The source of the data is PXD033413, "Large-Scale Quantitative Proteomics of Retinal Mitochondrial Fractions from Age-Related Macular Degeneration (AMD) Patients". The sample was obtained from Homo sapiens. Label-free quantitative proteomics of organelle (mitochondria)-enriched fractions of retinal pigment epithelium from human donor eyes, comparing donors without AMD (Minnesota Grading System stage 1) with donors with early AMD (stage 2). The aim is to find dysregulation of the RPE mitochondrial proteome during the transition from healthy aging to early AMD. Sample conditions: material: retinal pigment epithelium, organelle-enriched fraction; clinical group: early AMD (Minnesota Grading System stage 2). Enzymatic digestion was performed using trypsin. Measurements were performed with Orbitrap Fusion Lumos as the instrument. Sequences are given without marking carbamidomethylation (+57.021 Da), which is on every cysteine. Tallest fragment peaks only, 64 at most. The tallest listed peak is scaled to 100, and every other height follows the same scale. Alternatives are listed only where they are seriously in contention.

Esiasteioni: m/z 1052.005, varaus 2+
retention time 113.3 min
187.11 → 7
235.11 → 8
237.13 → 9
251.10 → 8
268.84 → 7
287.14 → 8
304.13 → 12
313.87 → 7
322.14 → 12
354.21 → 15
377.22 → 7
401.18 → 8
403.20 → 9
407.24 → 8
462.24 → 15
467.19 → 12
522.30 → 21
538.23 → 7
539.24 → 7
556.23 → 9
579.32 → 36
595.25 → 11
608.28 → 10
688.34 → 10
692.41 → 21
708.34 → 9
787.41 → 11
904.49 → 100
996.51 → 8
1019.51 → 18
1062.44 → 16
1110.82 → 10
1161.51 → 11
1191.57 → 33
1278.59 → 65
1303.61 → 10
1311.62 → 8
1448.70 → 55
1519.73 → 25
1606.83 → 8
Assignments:
904.49	y9
1278.59	y13
1448.70	y15
579.32	y6
1191.57	y12
1519.73	y16
692.41	y7
522.30	y5
1019.51	y10
354.21	y3
322.14	int. SFS
304.13	int. SFS-H2O
403.20	b4-H2O
237.13	int. HV
251.10	int. SY
407.24	y4-H2O
235.11	int. SF
187.11	b2
Peptide candidates:
* VSFSYAGLSGDDPDLGPAHVV - 0.99
PTMs: none | Formula: C94H139N23O32 | Monoisotopic mass: 2101.9956 Da | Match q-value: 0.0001 | Species: Homo sapiens | Measured neutral mass: 2101.995 Da